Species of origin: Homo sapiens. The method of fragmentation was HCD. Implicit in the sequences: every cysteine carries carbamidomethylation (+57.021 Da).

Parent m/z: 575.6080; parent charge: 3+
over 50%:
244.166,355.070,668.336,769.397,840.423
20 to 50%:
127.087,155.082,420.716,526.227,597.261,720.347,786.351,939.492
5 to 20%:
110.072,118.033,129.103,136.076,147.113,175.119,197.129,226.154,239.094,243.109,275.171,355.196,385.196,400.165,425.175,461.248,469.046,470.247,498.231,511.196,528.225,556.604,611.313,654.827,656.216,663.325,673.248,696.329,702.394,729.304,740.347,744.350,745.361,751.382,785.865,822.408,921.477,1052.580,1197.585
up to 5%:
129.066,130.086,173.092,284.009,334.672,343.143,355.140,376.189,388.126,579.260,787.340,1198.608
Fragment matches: 147.113 -> y1+; 244.166 -> y2+; 611.313 -> y5+; 668.336 -> y6+; 334.672 -> y6++; 385.196 -> y7++; 840.423 -> y8+; 420.716 -> y8++; 939.492 -> y9+; 470.247 -> y9++; 1052.580 -> y10+; 673.248 -> b5+; 129.103 -> y1-H2O+; 130.086 -> y1-NH3+; 226.154 -> y2-H2O+; 355.196 -> y3-H2O+; 751.382 -> y7-H2O+; 376.189 -> y7-H2O++; 822.408 -> y8-H2O+; 921.477 -> y9-H2O+; 461.248 -> y9-H2O++; 656.216 -> b5-NH3+; 155.082 -> int(AT-H2O); 173.092 -> int(AT); 243.109 -> int(NQ); 110.072 -> immonium H
Candidates: {"[Acetyl]-PMNQCLVATGTHEPK": 0.99}
PTMs: acetylation on the N-terminus; Elemental formula: C72H117N21O24S2; Bond coverage: 8 of 14; Source protein: Urokinase plasminogen activator surface receptor (PLAUR, Q03405); Residues: 240-254; Measured neutral mass: 1723.802 Da